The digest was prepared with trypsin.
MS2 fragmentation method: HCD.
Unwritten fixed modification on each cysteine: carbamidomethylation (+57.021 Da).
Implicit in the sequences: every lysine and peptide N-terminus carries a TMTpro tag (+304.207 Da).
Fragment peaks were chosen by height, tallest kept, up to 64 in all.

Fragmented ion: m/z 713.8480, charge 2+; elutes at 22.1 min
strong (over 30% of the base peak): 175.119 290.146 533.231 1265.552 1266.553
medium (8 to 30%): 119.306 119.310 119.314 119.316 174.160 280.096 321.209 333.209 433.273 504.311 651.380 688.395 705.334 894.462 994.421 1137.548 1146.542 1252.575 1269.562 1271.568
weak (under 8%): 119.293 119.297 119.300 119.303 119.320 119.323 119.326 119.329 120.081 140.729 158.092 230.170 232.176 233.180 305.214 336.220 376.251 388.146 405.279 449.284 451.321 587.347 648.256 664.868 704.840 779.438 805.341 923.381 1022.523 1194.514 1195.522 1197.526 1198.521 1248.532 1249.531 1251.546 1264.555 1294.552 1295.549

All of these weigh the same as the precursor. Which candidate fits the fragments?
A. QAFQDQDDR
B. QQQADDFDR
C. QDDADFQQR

(A)
b and y ions matched in the spectrum: 14 for A, 6 for B and 4 for C.

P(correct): 0.99
Peak annotations:
y1: 175.119
y2: 290.146
y4: 533.231
y5: 648.256
y7: 923.381
y8: 994.421
b1: 433.273
b2: 504.311
b3: 651.380
b4: 779.438
b5: 894.462
b6: 1022.523
b7: 1137.548
b8: 1252.575
y1-NH3: 158.092
y3-NH3: 388.146
a1: 405.279
prec-H2O++: 704.840
prec-NH3++: 705.334
immonium F: 120.081
intact tag: 305.214